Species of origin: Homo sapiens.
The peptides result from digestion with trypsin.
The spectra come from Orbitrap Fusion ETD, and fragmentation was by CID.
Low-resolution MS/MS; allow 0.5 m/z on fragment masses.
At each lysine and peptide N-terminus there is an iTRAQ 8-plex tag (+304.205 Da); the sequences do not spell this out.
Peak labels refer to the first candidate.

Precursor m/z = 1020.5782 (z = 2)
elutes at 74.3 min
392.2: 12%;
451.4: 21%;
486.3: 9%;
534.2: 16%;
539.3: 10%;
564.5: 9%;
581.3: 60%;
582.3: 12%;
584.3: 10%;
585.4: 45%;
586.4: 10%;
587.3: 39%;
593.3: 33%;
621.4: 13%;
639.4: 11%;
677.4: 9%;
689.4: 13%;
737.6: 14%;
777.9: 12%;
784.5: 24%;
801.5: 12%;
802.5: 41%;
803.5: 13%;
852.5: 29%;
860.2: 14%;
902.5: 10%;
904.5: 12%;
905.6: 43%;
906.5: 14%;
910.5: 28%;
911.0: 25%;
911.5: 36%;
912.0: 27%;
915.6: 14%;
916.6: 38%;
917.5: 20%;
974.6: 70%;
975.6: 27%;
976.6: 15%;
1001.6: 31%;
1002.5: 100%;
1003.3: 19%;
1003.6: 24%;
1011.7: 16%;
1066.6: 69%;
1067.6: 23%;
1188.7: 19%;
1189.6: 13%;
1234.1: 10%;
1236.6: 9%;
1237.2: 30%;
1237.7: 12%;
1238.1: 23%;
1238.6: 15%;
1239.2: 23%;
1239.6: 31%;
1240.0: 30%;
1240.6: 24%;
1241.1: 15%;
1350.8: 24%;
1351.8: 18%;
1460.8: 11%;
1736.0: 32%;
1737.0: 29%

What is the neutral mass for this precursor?
Take the m/z, subtract 1.00728, multiply what remains by 2, and you get 2039.142 Da.

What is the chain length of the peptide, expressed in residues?
The peptide is 10 residues long.

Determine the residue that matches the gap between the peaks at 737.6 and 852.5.
Measured gap 114.9 versus residue mass 115.0: a match to aspartate (D).

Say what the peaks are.
451.4: y1 | 974.6: y6 | 1188.7: y8 | 737.6: b1 | 852.5: b2 | 1066.6: b4 | 1011.7: precursor-H2O^2 | 975.6: y6 13C | 1067.6: b4 13C | 1189.6: y8 13C

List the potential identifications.
KDVDGAYMTK
Reliability: 98%

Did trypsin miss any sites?
n = 1; after K1.

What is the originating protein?
Keratin, type II cytoskeletal 1 (KRT1, P04264), residues 289 to 298.